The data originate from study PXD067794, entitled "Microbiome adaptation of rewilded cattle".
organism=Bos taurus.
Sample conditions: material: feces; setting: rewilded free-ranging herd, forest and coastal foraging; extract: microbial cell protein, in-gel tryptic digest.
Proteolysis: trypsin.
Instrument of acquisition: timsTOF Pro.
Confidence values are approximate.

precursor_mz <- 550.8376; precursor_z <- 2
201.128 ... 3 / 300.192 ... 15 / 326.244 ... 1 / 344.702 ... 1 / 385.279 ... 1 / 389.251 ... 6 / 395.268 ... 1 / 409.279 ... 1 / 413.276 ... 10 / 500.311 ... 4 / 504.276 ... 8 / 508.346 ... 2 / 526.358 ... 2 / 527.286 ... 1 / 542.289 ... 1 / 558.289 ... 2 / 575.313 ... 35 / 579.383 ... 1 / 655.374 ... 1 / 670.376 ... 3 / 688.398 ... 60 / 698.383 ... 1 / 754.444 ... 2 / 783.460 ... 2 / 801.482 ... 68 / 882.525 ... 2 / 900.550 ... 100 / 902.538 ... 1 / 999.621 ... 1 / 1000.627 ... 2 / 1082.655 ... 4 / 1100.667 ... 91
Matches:
- TVVLLADNKK (0.99)
Neutral mass: 1099.661 Da
Labelled peaks: y8+ = 900.55; precursor+ = 1100.67; y7+ = 801.48; y6+ = 688.40; y5+ = 575.31; b3+ = 300.19; b4+ = 413.28; y4+ = 504.28; y3+ = 389.25; y9++ = 500.31; y5-NH3+ = 558.29; b5+ = 526.36; b5-H2O+ = 508.35; b4-H2O+ = 395.27; a4+ = 385.28; internal VLL = 326.24; y9+ = 999.62; b6-H2O+ = 579.38; y6++ = 344.70